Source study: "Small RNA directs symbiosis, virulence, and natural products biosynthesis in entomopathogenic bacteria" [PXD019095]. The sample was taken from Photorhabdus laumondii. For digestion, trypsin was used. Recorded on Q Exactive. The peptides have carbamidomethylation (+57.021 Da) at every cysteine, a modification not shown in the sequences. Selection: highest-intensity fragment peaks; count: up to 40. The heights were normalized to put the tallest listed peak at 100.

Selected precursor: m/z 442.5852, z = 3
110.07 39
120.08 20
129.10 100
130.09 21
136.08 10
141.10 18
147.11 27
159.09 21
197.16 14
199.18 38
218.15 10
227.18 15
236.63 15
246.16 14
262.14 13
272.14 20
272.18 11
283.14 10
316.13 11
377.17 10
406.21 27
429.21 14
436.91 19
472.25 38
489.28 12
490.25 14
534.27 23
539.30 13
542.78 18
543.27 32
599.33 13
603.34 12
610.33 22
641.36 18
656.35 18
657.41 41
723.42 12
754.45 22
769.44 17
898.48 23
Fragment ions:
y1-H2O: 129.10
imm H: 110.07
internal LL-CO: 199.18
y5: 543.27
y4: 406.21
y1: 147.11
y8: 898.48
y9-NH3(2+): 534.27
y1-NH3: 130.09
imm W: 159.09
y5(2+): 272.14
p-NH3(3+): 436.91
y9(2+): 542.78
y6: 656.35
y7: 769.44
internal LL: 227.18
internal LWE: 429.21
y10(2+): 599.33
b4-H2O: 539.30
b8(2+): 489.28
internal WE: 316.13
y2: 218.15
Best candidate: KLWELLHGMAK, very strong
Modifications: none
Precursor error: +0.9 ppm
Bond coverage: 10 of 10
Protein: Isocitrate lyase (aceA, A0A6L9JMX0)
Observed mass: 1324.734 Da
Residues whose order the peaks leave open: none